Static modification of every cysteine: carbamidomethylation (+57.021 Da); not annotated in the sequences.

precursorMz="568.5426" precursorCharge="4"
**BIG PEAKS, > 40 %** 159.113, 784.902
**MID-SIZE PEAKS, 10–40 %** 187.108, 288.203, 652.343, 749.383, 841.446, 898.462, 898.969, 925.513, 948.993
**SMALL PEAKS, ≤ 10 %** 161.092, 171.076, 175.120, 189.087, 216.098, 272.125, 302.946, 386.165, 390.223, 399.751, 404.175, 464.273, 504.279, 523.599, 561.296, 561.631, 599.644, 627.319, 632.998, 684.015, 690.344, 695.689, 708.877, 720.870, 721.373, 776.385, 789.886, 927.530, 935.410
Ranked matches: {"SVSTTNIAGHFNDESPLGLRR": "confident"}
Modified residues: none
Elemental formula: C96H155N31O33
Theoretical neutral mass: 2270.1404 Da
Error: +0.4 ppm
Explained intensity: 78%
Backbone bonds with an ion: 11 of 20
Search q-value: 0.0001
Protein match: Rho guanine nucleotide exchange factor 2 (ARHGEF2, Q92974)
Taxon: Homo sapiens
Neutral mass: 2270.141 Da
Stretches of unproven order: S1-V2, S3-T4, F11-D13, S15-R20
Peaks accounted for:
ion	m/z
y1	175.120
y7++	399.751
y8	927.530
y8++	464.273
y11++	652.343
y12++	720.870
y13++	749.383
y14++	784.902
y14+++	523.599
y15++	841.446
y15+++	561.296
y16++	898.462
y17++	948.993
y17+++	632.998
y19+++	695.689
b2	187.108
y14-NH3++	776.385
a2	159.113
int ST-CO	161.092
int ST-H2O	171.076
int ST	189.087
int TN	216.098
int STTN	404.175
y15+++ isotope	561.631
y12++ isotope	721.373
y16++ isotope	898.969

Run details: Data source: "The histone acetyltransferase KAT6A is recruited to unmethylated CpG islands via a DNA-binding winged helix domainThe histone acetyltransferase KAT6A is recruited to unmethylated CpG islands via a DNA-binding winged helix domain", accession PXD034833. Species of origin: Homo sapiens. The sample: strain: HEK293; material: cells; extract: FLAG immunoprecipitation. Enzyme used for proteolysis: trypsin. Setup: Q Exactive HF, HCD.